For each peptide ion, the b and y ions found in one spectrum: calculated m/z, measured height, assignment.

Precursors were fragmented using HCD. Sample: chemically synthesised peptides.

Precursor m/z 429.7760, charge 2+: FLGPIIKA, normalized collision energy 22
x=218.150 y=6 = y2+, x=261.160 y=36 = b2+, x=271.189 y=1 = y5++
x=299.700 y=4 = y6++, x=318.181 y=5 = b3+, x=331.234 y=3 = y3+
x=356.242 y=3 = y7++, x=385.252 y=2 = b7++, x=528.318 y=2 = b5+
x=541.371 y=8 = y5+, x=598.392 y=100 = y6+, x=641.402 y=3 = b6+
x=711.476 y=13 = y7+

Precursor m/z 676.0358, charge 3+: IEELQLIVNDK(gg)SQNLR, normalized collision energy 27
x=175.119 y=43 = y1+, x=243.134 y=100 = b2+, x=288.203 y=14 = y2+
x=372.177 y=52 = b3+, x=402.246 y=17 = y3+, x=430.241 y=9 = y6++
x=485.261 y=16 = b4+, x=487.754 y=13 = y7++, x=530.305 y=14 = y4+
x=544.776 y=27 = y8++, x=594.310 y=52 = y9++, x=613.319 y=37 = b5+
x=617.337 y=53 = y5+, x=650.852 y=35 = y10++, x=707.394 y=47 = y11++
x=726.403 y=30 = b6+, x=771.423 y=45 = y12++, x=827.965 y=33 = y13++
x=839.487 y=14 = b7+, x=859.474 y=23 = y6+, x=892.487 y=65 = y14++
x=957.008 y=45 = y15++, x=974.501 y=29 = y7+, x=1088.544 y=78 = y8+
x=1187.613 y=88 = y9+, x=1300.697 y=32 = y10+, x=1413.781 y=12 = y11+

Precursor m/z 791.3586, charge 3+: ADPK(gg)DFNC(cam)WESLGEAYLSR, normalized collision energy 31
x=175.119 y=5 = y1+, x=187.071 y=10 = b2+, x=262.151 y=7 = y2+
x=375.235 y=7 = y3+, x=454.745 y=2 = y8++, x=526.262 y=4 = b4+
x=531.719 y=5 = b8++, x=538.298 y=15 = y4+, x=609.336 y=24 = y5+
x=641.289 y=3 = b5+, x=732.796 y=2 = b11++, x=738.378 y=18 = y6+
x=788.357 y=4 = b6+, x=795.400 y=100 = y7+, x=902.400 y=3 = b7+
x=908.484 y=18 = y8+, x=995.516 y=43 = y9+, x=1062.431 y=12 = b8+
x=1093.502 y=9 = y17++, x=1124.558 y=23 = y10+, x=1310.638 y=4 = y11+

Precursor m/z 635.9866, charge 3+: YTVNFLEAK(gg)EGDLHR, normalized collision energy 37
x=175.119 y=51 = y1+, x=265.118 y=32 = b2+, x=312.178 y=20 = y2+
x=425.262 y=61 = y3+, x=478.230 y=3 = b4+, x=484.749 y=12 = y7++
x=520.268 y=15 = y8++, x=540.289 y=14 = y4+, x=584.789 y=7 = y9++
x=597.310 y=80 = y5+, x=625.298 y=3 = b5+, x=641.331 y=10 = y10++
x=714.865 y=10 = y11++, x=726.353 y=100 = y6+, x=821.421 y=3 = y13++
x=968.491 y=40 = y7+, x=1039.528 y=61 = y8+, x=1168.571 y=66 = y9+
x=1281.655 y=31 = y10+, x=1428.723 y=6 = y11+, x=1542.766 y=6 = y12+

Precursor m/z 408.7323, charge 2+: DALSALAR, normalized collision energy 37
x=175.119 y=37 = y1+, x=187.071 y=29 = b2+, x=246.156 y=8 = y2+
x=300.155 y=3 = b3+, x=359.240 y=12 = y3+, x=430.277 y=27 = y4+
x=517.309 y=100 = y5+, x=630.393 y=27 = y6+